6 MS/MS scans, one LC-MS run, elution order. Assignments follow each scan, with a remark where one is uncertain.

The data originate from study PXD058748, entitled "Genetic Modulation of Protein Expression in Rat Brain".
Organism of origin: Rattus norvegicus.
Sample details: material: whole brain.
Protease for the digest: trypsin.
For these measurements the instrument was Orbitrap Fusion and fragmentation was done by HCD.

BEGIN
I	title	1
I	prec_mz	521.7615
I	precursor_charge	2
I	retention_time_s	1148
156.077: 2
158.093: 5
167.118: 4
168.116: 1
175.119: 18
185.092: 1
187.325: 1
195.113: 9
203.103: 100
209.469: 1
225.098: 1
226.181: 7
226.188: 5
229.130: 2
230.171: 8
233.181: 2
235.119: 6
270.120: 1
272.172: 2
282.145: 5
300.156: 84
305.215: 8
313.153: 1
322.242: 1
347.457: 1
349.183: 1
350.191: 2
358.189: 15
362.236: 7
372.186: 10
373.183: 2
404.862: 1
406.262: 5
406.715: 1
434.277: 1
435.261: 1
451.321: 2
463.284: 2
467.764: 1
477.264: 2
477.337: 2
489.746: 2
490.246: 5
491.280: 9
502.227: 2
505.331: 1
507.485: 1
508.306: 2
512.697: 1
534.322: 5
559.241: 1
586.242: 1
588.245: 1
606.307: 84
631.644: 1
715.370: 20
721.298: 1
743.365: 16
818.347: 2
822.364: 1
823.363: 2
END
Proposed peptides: {"(+304.21)-GEDHPPS": "favoured"}
Assignments: y2 +PS at 203.103, y3 +P at 300.156, b1 +(+304.21)-G at 362.236, b2 +E at 491.280, b3 +D at 606.307, b4 +H at 743.365, b4(2+) at 372.186, y2-H2O at 185.092, y3-H2O at 282.145, a2 at 463.284, a4 at 715.370, PP-CO internal at 167.118, PP internal at 195.113, HP internal at 235.119, tag ion at 305.215

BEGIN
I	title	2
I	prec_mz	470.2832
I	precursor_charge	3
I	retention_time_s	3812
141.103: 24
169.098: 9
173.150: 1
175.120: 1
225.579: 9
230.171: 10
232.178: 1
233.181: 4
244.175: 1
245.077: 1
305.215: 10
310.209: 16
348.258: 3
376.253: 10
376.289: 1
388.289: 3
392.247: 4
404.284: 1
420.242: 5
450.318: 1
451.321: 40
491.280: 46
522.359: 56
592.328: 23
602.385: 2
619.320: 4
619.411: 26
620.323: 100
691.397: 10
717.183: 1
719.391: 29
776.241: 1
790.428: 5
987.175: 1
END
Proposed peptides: {"(+304.21)-ADEVAPAK(+304.21)": "secure"}
Error: +4.2 ppm
Intensity explained: 89%
Residues the ladder does not order: none
Assignments: y1 +K(+304.21) at 451.321, y2 +A at 522.359, y3 +P at 619.411, y3(2+) at 310.209, b1 +(+304.21)-A at 376.253, b2 +D at 491.280, b3 +E at 620.323, b4 +V at 719.391, b5 +A at 790.428, y3-NH3 at 602.385, a1 at 348.258, a3 at 592.328, a4 at 691.397, AP-CO internal at 141.103, AP internal at 169.098, DE internal at 245.077, tag ion at 305.215

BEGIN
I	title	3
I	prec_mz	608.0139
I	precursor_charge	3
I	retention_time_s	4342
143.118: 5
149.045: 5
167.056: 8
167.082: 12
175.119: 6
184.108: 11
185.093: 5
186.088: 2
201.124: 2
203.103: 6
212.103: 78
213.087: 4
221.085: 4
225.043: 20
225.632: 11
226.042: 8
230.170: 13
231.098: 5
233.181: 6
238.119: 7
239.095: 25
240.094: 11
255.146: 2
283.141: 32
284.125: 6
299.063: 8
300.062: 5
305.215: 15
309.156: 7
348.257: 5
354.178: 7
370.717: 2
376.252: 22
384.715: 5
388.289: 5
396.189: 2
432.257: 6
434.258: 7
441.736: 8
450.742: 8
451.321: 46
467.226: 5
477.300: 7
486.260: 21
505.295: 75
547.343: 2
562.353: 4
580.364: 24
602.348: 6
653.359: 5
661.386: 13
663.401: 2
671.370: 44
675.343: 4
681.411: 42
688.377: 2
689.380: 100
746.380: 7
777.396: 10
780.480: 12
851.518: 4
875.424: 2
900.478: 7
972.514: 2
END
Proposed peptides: {"(+304.21)-AEPSPNAAVTEK(+304.21)": "secure"}
Error: +3.8 ppm
Intensity explained: 70%
Residues the ladder does not order: P5-N6
Assignments: y1 +K(+304.21) at 451.321, y2 +E at 580.364, y3 +T at 681.411, y4 +V at 780.480, y5 +A at 851.518, b1 +(+304.21)-A at 376.252, b2 +E at 505.295, b3 +P at 602.348, b4 +S at 689.380, b6 +PN at 900.478, y2-H2O at 562.353, y3-H2O at 663.401, b4-H2O at 671.370, a1 at 348.257, a2 at 477.300, a4 at 661.386, PS-H2O internal at 167.082, PN-CO internal at 184.108, PS internal at 185.093, NA internal at 186.088, VT internal at 201.124, TE-CO internal at 203.103, PN internal at 212.103, TE-H2O internal at 213.087, TE internal at 231.098, PNA internal at 283.141, PNAA internal at 354.178, PSPN internal at 396.189, PSPNA internal at 467.226, tag ion at 305.215
Probably co-isolated: (+304.21)-ELDDATEANEGLSR, 3+, precursor 608.64. Ions: y1 at 175.119, y4 at 432.257, b2 at 547.343, y6 at 675.343, y7 at 746.380, b4 at 777.396, y8 at 875.424

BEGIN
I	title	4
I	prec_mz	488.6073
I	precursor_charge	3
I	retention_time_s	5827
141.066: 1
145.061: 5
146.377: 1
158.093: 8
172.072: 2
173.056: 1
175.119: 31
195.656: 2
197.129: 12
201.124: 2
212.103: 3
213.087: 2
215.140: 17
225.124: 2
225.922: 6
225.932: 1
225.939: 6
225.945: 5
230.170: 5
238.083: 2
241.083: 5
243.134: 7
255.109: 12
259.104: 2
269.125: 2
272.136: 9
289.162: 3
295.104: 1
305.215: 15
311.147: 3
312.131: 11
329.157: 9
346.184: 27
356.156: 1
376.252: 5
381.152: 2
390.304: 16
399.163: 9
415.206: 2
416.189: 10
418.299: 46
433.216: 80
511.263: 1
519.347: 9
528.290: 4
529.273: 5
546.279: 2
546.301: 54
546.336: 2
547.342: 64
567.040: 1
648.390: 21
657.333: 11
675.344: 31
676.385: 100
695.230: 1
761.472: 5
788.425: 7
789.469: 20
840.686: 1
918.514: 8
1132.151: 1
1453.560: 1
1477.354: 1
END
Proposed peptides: {"(+304.21)-LEELELSGNR": "secure"}
Error: +3.3 ppm
Intensity explained: 85%
Residues the ladder does not order: none
Assignments: y1 +R at 175.119, y2 +N at 289.162, y3 +G at 346.184, y4 +S at 433.216, y5 +L at 546.301, y6 +E at 675.344, y7 +L at 788.425, b1 +(+304.21)-L at 418.299, b2 +E at 547.342, b3 +E at 676.385, b4 +L at 789.469, b5 +E at 918.514, y1-NH3 at 158.093, y2-NH3 at 272.136, y3-NH3 at 329.157, y4-H2O at 415.206, y4-NH3 at 416.189, y5-H2O at 528.290, y5-NH3 at 529.273, y6-H2O at 657.333, a1 at 390.304, a2 at 519.347, a3 at 648.390, a4 at 761.472, SG internal at 145.061, GN internal at 172.072, LS internal at 201.124, EL-CO internal at 215.140, EL-H2O internal at 225.124, EL internal at 243.134, SGN internal at 259.104, tag ion at 305.215

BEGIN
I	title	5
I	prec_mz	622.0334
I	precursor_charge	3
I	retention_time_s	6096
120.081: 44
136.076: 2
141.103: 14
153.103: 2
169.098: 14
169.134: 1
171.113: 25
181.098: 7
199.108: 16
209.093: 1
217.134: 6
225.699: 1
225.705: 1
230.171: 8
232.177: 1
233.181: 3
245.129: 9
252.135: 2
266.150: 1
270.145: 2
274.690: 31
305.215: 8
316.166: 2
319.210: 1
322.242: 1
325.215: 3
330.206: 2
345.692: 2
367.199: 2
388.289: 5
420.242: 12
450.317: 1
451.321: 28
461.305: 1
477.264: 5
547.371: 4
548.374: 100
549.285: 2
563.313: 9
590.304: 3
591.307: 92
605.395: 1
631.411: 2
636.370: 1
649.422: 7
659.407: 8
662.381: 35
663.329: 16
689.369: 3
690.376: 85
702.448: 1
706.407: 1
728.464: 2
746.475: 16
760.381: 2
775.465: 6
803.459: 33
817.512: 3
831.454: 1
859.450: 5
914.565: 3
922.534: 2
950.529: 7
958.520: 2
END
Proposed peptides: {"(+304.21)-DGNVIFPAPTPK(+304.21)": "secure"}
Error: +1.7 ppm
Intensity explained: 88%
Residues the ladder does not order: none
Assignments: y1 +K(+304.21) at 451.321, y2 +P at 548.374, y2(2+) at 274.690, y3 +T at 649.422, y3(2+) at 325.215, y4 +P at 746.475, y5 +A at 817.512, y6 +P at 914.565, b1 +(+304.21)-D at 420.242, b2 +G at 477.264, b3 +N at 591.307, b4 +V at 690.376, b5 +I at 803.459, b6 +F at 950.529, y3-H2O at 631.411, y4-H2O at 728.464, a3 at 563.313, a4 at 662.381, a5 at 775.465, a6 at 922.534, PA-CO internal at 141.103, PA internal at 169.098, PT-CO internal at 171.113, PT-H2O internal at 181.098, PT internal at 199.108, FP-CO internal at 217.134, FP internal at 245.129, APT-H2O internal at 252.135, PAP internal at 266.150, APT internal at 270.145, FPA internal at 316.166, PAPT internal at 367.199, imm. F at 120.081, tag ion at 305.215

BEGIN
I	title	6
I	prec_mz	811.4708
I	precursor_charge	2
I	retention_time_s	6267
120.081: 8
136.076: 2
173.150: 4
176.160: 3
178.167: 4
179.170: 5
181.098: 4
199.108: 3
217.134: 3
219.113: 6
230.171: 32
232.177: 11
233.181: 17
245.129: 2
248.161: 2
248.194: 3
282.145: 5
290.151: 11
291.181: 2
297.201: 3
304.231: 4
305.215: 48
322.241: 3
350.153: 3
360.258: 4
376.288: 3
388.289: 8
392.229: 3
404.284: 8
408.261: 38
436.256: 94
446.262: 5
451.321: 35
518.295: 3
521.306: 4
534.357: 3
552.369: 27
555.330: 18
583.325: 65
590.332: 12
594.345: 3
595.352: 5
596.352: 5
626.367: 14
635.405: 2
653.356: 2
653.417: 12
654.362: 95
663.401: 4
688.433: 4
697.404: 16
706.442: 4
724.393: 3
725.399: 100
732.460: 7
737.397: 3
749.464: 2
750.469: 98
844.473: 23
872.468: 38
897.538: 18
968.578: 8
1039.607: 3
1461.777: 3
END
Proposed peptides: {"(+304.21)-MFAAFPTTK(+304.21)": "secure"}
Error: +4.7 ppm
Intensity explained: 81%
Residues the ladder does not order: none
Assignments: y1 +K(+304.21) at 451.321, y2 +T at 552.369, y3 +T at 653.417, y4 +P at 750.469, y5 +F at 897.538, y6 +A at 968.578, y7 +A at 1039.607, b1 +(+304.21)-M at 436.256, b2 +F at 583.325, b3 +A at 654.362, b4 +A at 725.399, b5 +F at 872.468, y2-H2O at 534.357, y3-H2O at 635.405, y4-H2O at 732.460, a1 at 408.261, a2 at 555.330, a3 at 626.367, a4 at 697.404, a5 at 844.473, PT-H2O internal at 181.098, PT internal at 199.108, FP-CO internal at 217.134, FA internal at 219.113, FP internal at 245.129, FAA internal at 290.151, imm. F at 120.081, tag ion at 305.215